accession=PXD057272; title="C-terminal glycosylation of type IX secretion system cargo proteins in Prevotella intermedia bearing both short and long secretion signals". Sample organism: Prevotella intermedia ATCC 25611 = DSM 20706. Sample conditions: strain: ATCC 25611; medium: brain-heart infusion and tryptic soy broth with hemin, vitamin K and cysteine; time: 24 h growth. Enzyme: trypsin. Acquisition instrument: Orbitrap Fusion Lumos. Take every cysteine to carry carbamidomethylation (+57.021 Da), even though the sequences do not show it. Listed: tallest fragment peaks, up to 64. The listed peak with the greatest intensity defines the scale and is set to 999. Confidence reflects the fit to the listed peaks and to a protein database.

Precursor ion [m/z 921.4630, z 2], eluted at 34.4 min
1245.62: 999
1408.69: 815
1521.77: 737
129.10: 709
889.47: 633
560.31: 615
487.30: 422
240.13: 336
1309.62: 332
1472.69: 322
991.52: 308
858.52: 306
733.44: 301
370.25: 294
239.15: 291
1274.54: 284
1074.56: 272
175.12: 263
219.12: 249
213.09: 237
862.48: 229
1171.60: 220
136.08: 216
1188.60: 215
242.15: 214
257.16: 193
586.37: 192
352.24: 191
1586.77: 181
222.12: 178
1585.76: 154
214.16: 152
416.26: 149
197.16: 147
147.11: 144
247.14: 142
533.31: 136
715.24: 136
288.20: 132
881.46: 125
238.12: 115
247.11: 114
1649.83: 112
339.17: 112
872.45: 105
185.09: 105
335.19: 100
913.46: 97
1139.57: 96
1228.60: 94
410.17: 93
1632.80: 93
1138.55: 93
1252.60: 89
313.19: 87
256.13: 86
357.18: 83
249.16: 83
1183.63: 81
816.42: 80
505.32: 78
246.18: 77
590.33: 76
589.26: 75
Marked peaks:
y1+ +R	175.12
y2+ +L	288.20
y3+ +Q	416.26
y4+ +A	487.30
y5+ +V	586.37
y6+ +F	733.44
y7+ +E	862.48
y8+ +E	991.52
y9+ +M[Oxidation]	1138.55
y10+ +N	1252.60
y11+ +G	1309.62
y12+ +Y	1472.69
y13+ +L	1585.76
b2+ +KQ	257.16
b3+ +L	370.25
b4+ +Y	533.31
b5+ +G	590.33
y9-CH4SO+	1074.56
y10-CH4SO+	1188.60
y11-CH4SO+	1245.62
y12-CH4SO+	1408.69
y13-CH4SO+	1521.77
y14-CH4SO+	1649.83
b2-H2O+	239.15
b2-NH3+	240.13
b3-H2O+	352.24
a4+	505.32
precursor-CH4SO++	889.47
int AQL	313.19
imm Y	136.08
y9+ iso1	1139.57
y13+ iso1	1586.77
First choice: KQLYGNM[Oxidation]EEFVAQLR (confidence 99%)
Modified residues: oxidation on M7; Formula: C81H128N22O25S; Monoisotopic mass: 1840.9142 Da; Precursor error: -1.5 ppm; Bond coverage: 13 of 14; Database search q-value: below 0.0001